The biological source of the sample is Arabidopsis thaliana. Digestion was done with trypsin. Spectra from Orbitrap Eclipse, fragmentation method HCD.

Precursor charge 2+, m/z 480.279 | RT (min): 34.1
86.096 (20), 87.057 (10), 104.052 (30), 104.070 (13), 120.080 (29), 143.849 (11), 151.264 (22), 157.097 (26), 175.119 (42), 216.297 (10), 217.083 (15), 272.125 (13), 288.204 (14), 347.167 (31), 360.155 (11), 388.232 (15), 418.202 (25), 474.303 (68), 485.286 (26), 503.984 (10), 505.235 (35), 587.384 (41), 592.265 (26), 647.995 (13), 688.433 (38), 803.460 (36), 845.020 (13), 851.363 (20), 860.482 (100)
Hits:
1) VGDTISVIR (prob. 99%)
Bonds covered: 7 of 8; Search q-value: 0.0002; Stretches of unproven order: S6-V7
Peak identities: 860.48 is y8 | 474.30 is y4 | 175.12 is y1 | 587.38 is y5 | 688.43 is y6 | 803.46 is y7 | 157.10 is b2 | 86.10 is immonium L/I | 217.08 is internal DT | 288.20 is y2 | 272.13 is b3